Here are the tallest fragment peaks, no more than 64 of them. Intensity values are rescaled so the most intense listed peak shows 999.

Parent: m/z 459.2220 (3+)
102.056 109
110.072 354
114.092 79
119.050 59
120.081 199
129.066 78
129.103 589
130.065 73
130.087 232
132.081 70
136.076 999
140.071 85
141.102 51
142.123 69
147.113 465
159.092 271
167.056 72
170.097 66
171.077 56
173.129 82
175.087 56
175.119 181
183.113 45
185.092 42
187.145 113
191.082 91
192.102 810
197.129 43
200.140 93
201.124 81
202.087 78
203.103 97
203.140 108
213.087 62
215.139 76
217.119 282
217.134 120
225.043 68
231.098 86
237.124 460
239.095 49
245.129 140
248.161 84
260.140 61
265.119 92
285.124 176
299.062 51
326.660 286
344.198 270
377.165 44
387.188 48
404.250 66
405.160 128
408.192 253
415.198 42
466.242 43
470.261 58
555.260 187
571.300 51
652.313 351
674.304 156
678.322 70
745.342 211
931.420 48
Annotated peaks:
ion	m/z
y1	175.119
y6	674.304
y7	745.342
y8	931.420
b2	215.139
b2-H2O	197.129
a2	187.145
immonium E	102.056
immonium H	110.072
immonium W	159.092
Candidate sequences: {"LTETWAGSHSMR": 0.70}

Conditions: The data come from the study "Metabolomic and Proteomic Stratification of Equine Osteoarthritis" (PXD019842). The sample was sourced from Equus caballus. Proteolysis was carried out with trypsin. The mass spectrometer was Q Exactive.